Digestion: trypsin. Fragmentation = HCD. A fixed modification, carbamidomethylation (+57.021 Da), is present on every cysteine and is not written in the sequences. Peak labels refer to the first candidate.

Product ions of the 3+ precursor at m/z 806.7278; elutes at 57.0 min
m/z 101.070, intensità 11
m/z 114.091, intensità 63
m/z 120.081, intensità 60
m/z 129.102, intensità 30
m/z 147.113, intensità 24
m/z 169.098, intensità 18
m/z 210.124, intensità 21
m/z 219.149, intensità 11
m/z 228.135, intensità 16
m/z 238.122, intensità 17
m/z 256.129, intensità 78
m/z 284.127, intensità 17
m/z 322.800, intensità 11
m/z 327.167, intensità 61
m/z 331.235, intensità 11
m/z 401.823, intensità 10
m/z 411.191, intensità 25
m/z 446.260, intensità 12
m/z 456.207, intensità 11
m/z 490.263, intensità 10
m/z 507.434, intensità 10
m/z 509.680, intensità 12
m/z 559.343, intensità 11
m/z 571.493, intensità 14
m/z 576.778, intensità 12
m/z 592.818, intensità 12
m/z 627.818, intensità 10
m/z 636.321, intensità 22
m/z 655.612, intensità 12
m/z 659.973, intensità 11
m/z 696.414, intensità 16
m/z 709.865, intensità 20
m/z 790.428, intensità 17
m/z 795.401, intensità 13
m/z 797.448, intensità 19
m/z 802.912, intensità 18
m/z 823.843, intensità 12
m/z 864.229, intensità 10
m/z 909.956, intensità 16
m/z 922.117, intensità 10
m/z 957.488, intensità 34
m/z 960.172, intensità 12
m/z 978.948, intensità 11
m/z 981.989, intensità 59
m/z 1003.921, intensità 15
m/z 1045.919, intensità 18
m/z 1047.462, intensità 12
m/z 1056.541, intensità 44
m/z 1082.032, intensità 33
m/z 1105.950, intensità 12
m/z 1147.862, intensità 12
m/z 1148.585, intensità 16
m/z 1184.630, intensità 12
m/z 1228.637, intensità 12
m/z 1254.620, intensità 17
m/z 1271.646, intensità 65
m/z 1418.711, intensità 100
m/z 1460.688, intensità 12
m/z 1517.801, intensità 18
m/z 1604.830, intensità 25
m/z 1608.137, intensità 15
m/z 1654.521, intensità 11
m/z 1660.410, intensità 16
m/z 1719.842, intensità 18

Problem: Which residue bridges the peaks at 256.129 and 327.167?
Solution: The two peaks differ by 71.038; this matches alanine (A), residue mass 71.037.

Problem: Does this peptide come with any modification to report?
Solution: Yes, it bears acetylation on the N-terminus.

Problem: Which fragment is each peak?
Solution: Q immonium 101.07, a1 114.09, F immonium 120.08, y1-H2O 129.10, y1 147.11, a2 228.14, b2-H2O 238.12, b2 256.13, b3 327.17, y3 331.24, y4 446.26, b4 456.21, y5 559.34, y10^2 592.82, y11-NH3^2 627.82, y11^2 636.32, y6 696.41, y12^2 709.87, y7 797.45, y14^2 802.91, y16^2 909.96, y8 957.49, y18^2 981.99, y9 1056.54, y20^2 1082.03, y10 1184.63, y11-NH3 1254.62, y11 1271.65, y12 1418.71, y13 1517.80, y14 1604.83, y15 1719.84

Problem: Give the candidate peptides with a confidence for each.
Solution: (ac)-VNAEGSVDSVFSQVCTHLDALK
Certainty: 99%

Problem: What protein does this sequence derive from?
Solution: Adenylate kinase isoenzyme 1 (AK1, P00568), residues 173 to 194.

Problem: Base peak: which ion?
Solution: Ion y12 is the peak at m/z 1418.711: the last 12 residues (FSQVCTHLDALK), charge 1+.